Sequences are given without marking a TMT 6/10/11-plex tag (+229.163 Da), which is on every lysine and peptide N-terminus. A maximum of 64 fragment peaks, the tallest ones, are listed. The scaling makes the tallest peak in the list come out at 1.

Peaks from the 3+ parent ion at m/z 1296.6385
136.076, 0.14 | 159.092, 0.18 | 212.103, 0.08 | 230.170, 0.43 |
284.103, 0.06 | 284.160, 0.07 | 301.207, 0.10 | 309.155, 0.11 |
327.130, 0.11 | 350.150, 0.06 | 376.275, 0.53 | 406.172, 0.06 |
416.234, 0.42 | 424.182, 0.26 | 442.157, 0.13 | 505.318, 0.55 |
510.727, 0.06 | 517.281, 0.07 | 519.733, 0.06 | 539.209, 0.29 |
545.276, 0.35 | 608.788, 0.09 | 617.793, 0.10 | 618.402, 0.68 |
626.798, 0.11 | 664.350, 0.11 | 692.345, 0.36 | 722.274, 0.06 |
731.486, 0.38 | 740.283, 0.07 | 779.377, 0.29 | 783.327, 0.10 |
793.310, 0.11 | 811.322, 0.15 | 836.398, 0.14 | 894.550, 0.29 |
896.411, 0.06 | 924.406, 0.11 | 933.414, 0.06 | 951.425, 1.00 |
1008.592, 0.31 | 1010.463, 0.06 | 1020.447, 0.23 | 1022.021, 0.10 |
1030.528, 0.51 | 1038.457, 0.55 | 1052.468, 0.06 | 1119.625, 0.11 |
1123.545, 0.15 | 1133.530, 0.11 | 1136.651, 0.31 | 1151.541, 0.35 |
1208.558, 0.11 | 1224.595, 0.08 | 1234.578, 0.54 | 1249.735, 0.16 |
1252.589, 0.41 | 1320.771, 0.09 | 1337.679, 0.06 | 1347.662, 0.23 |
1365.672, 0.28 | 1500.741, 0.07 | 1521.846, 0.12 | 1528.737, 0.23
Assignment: ADEFSGDSLTLYWNPPNDDGGSAIQNYIIEK
Confidence: 0.99
Modified residues: only the fixed ones | Precursor error: -0.2 ppm | Matched intensity: 90% | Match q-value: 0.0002 | Taxon: Drosophila melanogaster
Peak labels: 376.275 is y1, 505.318 is y2, 618.402 is y3, 731.486 is y4, 894.550 is y5, 1008.592 is y6, 1136.651 is y7, 1249.735 is y8, 1320.771 is y9, 1521.846 is y12, 1030.528 is y17^2, 301.207 is b1, 416.234 is b2, 545.276 is b3, 692.345 is b4, 779.377 is b5, 836.398 is b6, 951.425 is b7, 1038.457 is b8, 1151.541 is b9, 1252.589 is b10, 1365.672 is b11, 1528.737 is b12, 1119.625 is y7-17, 1022.021 is y17-17^2, 933.414 is b7-18, 1020.447 is b8-18, 1133.530 is b9-18, 1234.578 is b10-18, 1347.662 is b11-18, 517.281 is a3, 664.350 is a4, 1010.463 is a8, 1123.545 is a9, 1224.595 is a10, 1337.679 is a11, 1500.741 is a12, 212.103 is internal-NP, 309.155 is internal-NPP, 327.130 is internal-PND, 350.150 is internal-YW, 406.172 is internal-QNY, 424.182 is internal-PPND, 442.157 is internal-PNDD, 539.209 is internal-PPNDD, 136.076 is Y immonium, 159.092 is W immonium, 230.170 is intact tag

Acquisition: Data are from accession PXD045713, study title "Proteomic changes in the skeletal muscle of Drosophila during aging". Sample: Drosophila melanogaster. Recorded for this sample: run type: fraction series; strain: w1118; material: thorax (skeletal muscle), male; mixed conditions: age 1 week and 8 weeks; fraction: 14. Enzyme used for proteolysis: trypsin. Mass spectrometer Orbitrap Fusion, fragmentation HCD.